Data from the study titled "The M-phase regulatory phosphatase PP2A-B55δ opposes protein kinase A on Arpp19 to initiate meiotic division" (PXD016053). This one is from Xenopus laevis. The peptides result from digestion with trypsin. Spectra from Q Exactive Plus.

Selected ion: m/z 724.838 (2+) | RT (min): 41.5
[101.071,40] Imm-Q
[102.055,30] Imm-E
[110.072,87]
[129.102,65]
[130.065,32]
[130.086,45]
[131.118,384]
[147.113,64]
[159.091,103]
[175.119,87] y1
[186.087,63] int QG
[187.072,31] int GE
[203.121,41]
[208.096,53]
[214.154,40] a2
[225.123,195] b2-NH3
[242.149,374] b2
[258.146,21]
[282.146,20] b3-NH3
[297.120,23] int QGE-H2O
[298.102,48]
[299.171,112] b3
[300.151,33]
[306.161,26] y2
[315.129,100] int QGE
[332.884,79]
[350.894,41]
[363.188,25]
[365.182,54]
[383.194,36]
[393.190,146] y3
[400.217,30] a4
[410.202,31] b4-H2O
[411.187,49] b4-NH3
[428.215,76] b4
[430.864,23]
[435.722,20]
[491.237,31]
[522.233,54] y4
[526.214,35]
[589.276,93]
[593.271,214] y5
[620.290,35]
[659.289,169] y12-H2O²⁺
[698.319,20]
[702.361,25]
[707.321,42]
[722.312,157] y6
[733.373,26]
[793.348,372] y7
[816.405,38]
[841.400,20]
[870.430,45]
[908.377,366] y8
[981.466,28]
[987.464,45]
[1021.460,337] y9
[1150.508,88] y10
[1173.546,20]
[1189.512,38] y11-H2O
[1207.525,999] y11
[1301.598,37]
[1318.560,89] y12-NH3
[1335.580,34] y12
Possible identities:
- IQGELDAEAESMR [0.99]
Modified residues: none
Monoisotopic mass: 1447.6613 Da
Share of listed intensity explained: 71%
Backbone bonds with an ion: 12 of 12
Protein's organism: Xenopus laevis
Neutral mass: 1447.661 Da